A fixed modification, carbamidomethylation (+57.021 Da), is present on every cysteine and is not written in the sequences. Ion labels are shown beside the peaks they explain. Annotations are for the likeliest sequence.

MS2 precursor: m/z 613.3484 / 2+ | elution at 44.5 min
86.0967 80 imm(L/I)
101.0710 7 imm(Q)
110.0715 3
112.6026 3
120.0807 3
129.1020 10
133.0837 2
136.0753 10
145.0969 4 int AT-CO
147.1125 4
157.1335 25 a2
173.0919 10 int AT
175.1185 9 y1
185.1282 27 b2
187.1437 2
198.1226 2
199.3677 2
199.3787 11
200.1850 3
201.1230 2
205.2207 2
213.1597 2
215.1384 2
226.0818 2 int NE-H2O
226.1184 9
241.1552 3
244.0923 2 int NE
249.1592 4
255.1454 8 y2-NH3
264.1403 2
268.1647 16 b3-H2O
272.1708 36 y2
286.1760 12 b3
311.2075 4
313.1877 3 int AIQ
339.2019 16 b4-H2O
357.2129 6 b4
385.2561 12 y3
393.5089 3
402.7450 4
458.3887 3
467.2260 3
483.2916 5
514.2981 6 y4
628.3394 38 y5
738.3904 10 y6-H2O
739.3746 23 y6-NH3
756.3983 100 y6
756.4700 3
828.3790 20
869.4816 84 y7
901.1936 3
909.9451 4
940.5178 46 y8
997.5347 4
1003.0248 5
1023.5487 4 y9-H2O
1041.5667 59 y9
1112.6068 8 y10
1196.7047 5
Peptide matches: {"LATAIQNEIPR": 0.99}
Modified residues: none | Formula: C53H92N16O17 | Calculated monoisotopic mass: 1224.6826 Da | Mass error: -0.3 ppm | Explained intensity: 82% | Precursor neutral mass: 1224.682 Da | Order taken from the database: none

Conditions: Sample: Schistosoma mansoni. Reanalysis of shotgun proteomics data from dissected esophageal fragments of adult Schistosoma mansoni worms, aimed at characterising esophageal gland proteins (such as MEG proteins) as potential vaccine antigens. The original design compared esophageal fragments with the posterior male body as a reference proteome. Proteolysis was carried out with trypsin. The peptides were measured on Q Exactive HF.